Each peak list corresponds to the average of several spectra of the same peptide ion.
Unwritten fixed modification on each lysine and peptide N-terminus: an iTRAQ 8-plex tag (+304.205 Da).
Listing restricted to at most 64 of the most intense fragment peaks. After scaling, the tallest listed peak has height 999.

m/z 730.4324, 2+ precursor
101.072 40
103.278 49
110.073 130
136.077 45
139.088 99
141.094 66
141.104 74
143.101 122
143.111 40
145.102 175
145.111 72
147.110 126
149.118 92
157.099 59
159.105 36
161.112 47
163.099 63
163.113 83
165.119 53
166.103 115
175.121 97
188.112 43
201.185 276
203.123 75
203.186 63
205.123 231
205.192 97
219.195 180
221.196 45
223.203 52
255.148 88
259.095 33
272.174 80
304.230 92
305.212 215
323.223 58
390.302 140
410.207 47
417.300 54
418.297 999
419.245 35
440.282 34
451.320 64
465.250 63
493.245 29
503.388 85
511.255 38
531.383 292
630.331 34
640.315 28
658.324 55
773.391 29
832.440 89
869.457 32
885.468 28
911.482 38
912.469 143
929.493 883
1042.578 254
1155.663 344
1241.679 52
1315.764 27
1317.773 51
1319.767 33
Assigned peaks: 175.121 is y1 +R, 272.174 is y2 +P, 419.245 is y3 +F, 832.440 is y7, 929.493 is y8 +P, 465.250 is y8++, 1042.578 is y9 +I, 418.297 is b1 +L, 531.383 is b2 +I, 255.148 is y2-NH3, 911.482 is y8-H2O, 912.469 is y8-NH3, 390.302 is a1, 503.388 is a2, 410.207 is int PPSQ, 511.255 is int PPSQT, 658.324 is int PPSQTF, 101.072 is Imm-Q, 305.212 is whole tag
Call: LIPPSQTFPR
Estimated probability: 99%
Could also be: none
Formula: C61[13C]7H110N17[15N]O17 | Monoisotopic mass: 1458.8502 Da | Bonds covered: 6 of 9 | Protein match: Transaldolase A (talA, P0A867) | Residues: 262-271 | Protein's organism: Escherichia coli

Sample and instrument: The sample was sourced from Escherichia coli. Fragmented using HCD.